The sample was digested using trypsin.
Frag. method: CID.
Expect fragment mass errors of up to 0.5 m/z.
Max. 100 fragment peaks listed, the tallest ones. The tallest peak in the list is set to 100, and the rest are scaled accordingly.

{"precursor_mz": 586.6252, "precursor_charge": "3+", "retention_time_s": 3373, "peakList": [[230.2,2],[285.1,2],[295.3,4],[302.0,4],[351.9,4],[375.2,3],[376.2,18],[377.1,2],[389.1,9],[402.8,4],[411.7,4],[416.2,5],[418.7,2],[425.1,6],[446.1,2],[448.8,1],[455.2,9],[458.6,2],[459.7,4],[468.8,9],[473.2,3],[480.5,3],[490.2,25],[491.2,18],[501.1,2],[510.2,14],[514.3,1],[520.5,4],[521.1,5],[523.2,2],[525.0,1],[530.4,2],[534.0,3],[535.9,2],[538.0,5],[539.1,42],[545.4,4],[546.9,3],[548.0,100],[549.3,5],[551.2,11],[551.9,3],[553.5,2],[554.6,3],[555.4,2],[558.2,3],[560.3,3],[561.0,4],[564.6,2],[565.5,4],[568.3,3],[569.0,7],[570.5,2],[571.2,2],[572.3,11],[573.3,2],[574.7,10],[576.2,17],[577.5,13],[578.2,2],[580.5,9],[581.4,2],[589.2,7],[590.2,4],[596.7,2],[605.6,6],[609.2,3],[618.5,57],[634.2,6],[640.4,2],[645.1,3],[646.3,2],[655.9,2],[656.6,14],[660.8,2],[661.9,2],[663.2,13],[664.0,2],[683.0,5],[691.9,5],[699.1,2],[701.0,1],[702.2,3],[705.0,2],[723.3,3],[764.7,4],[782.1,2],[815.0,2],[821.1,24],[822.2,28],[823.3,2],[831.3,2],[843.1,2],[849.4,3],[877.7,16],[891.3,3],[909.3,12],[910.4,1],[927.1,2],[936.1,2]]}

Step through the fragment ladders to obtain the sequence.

The 3+ precursor ion, m/z 586.6252, has neutral mass 1756.854 Da.

y-ion series, C-terminus onward, starting at 19.018 (water plus a proton):
y1 376.2: +357.2 = K(+229.16)
y2 491.2: +115.0 = D
y4 663.2: +172.0 = a gap consistent with A + T, or D + G
y5 849.4: +186.2 = W
MH+ minus the last y ion: 908.5 = an unread stretch

b ions, from the N-terminus, starting at a proton (1.007):
b2 521.1: +520.1 = a gap consistent with C(+57.02) + M, or Q + Y, after taking off the terminal +229.16
b4 723.3: +202.2 = a gap consistent with A + M, or D + S, or T + T
b5 822.2: +98.9 = V
b6 909.3: +87.1 = S

Partial sequence: (520.1 Da)(202.2 Da)VSW(172.0 Da)DK[+229.1629].

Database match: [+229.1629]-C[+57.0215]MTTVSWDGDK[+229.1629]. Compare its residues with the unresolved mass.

520.1: [+229.1629]-C[+57.0215]M, 520.234 by calculation
202.2: TT, 202.095 by calculation
172.0: DG, 172.048 by calculation
Calculated mass 1756.853 Da; observed 1756.854 Da.

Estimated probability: 0.99
Fragment annotation: 376.2 y1; 377.1 y1 isotope; 425.1 y5++; 455.2 b6++; 468.8 y6++; 473.2 y2-H2O; 491.2 y2; 521.1 b2; 539.1 b7-H2O++; 548.0 b7++; 580.5 prec-H2O+++; 663.2 y4; 664.0 y4 isotope; 723.3 b4; 822.2 b5; 823.3 b5 isotope; 849.4 y5; 909.3 b6; 910.4 b6 isotope